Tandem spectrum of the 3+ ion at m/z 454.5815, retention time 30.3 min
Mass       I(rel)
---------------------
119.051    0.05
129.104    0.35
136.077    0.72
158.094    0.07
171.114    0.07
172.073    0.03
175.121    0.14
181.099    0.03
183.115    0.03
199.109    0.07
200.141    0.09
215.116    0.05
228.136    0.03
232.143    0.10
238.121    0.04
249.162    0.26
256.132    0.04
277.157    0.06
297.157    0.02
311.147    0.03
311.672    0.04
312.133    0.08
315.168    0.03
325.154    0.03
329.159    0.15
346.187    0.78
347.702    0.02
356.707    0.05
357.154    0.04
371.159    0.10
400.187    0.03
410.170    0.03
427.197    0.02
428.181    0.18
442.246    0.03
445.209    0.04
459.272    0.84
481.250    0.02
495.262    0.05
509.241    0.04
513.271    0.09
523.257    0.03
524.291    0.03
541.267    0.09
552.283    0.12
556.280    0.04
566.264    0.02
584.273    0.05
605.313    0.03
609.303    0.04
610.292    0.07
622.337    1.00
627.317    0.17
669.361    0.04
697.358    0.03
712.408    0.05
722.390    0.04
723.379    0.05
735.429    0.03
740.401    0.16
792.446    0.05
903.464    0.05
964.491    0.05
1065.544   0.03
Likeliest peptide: AKPTGN(+0.98)GIYINGR
Certainty: probable
Close rivals: KAPTGN(+0.98)GIYINGR (unlikely)
Mods: deamidation on N6
Calculated monoisotopic mass: 1360.7099 Da
Explained intensity: 82%
Bond coverage: 11 of 12
Source protein: Nectin-4 (NECTIN4, Q96NY8)
Protein positions: 494-506
Species: Homo sapiens
Precursor neutral mass: 1360.723 Da
Residues the ladder does not order: A1-K2
Explained peaks, assuming the first: 175.121 y1, 232.143 y2, 346.187 y3, 459.272 y4, 622.337 y5, 311.672 y5++, 735.429 y6, 792.446 y7, 964.491 y9, 1065.544 y10, 200.141 b2, 228.136 b5++, 627.317 b7, 740.401 b8, 903.464 b9, 158.094 y1-NH3, 215.116 y2-NH3, 329.159 y3-NH3, 442.246 y4-NH3, 605.313 y5-NH3, 183.115 b2-NH3, 552.283 b6-H2O, 609.303 b7-H2O, 610.292 b7-NH3, 722.390 b8-H2O, 723.379 b8-NH3, 712.408 a8, 171.114 int. GI, 172.073 int. NG, 181.099 int. PT-H2O, 199.109 int. PT, 238.121 int. PTG-H2O, 249.162 int. IY-CO, 256.132 int. PTG, 277.157 int. IY, 371.159 int. PTGN(+0.98), 428.181 int. PTGN(+0.98)G, 541.267 int. PTGN(+0.98)GI, 136.077 immonium Y

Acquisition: The sample under study is from Homo sapiens. Peptides were generated by digestion with trypsin. The data were collected using HCD fragmentation.